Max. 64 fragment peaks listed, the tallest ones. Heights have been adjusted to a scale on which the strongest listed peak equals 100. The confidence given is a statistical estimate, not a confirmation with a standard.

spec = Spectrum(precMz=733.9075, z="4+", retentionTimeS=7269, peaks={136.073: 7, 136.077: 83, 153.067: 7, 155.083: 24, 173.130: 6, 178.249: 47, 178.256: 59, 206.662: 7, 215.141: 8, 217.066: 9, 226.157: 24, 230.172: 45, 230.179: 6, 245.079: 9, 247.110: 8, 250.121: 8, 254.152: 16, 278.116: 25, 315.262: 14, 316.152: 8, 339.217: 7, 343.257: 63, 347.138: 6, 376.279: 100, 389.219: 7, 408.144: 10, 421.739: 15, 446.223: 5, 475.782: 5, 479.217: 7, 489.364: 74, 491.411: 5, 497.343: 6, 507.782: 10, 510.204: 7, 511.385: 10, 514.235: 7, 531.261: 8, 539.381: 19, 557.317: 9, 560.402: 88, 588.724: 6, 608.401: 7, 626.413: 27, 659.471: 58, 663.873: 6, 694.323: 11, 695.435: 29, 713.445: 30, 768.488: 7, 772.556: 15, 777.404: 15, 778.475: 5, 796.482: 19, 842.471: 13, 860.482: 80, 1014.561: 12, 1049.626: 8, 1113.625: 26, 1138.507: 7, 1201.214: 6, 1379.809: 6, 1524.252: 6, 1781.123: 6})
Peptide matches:
1. (tmt)-IPVSSM(ox)PGVYNYSLDEYIVALK(tmt), 0.99
PTMs: a TMT 6/10/11-plex tag on the N-terminus, oxidation on M6 and a TMT 6/10/11-plex tag on K22
Share of listed intensity explained: 74%
Bond coverage: 13 of 21
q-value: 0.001
Protein: Delta-aminolevulinic acid dehydratase (Dhaf_3351, B8G2L9)
Residues: 44-65
Protein's organism: Desulfitobacterium hafniense
Observed mass: 2931.601 Da
Order not shown by the fragments: P2-V3, P7-G8, Y10-Y12, S13-Y17
Fragment annotation:
136.077: imm Y
155.083: PG internal
230.172: cleaved tag
245.079: DE internal
250.121: YN-CO internal
254.152: PGV internal
278.116: YN internal
315.262: a1
316.152: SLD internal
343.257: b1
376.279: y1
408.144: DEY internal
479.217: YSLD internal
489.364: y2
511.385: a3
531.261: PGVYN internal
539.381: b3
560.402: y3
608.401: b4-H2O
626.413: b4
659.471: y4
694.323: PGVYNY internal
695.435: b5-H2O
713.445: b5
772.556: y5
796.482: b6-CH4SO
842.471: b6-H2O
860.482: b6
1014.561: b8
1049.626: b9-CH4SO
1113.625: b9
1379.809: y10

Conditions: The sample material stems from Desulfitobacterium hafniense DCB-2. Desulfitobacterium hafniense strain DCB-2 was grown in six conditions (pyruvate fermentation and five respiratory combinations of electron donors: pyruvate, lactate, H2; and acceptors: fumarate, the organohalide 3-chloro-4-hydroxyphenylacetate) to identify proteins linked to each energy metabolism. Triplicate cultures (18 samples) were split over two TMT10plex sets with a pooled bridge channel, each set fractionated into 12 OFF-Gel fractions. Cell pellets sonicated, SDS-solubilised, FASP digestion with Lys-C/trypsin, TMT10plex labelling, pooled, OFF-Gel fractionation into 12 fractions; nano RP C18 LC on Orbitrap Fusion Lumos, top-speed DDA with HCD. Sample conditions: strain: DCB-2; material: cells; extract: OFF-Gel peptide fraction; fraction: 02. Protease for the digest: trypsin. These are HCD spectra acquired on Orbitrap Fusion Lumos.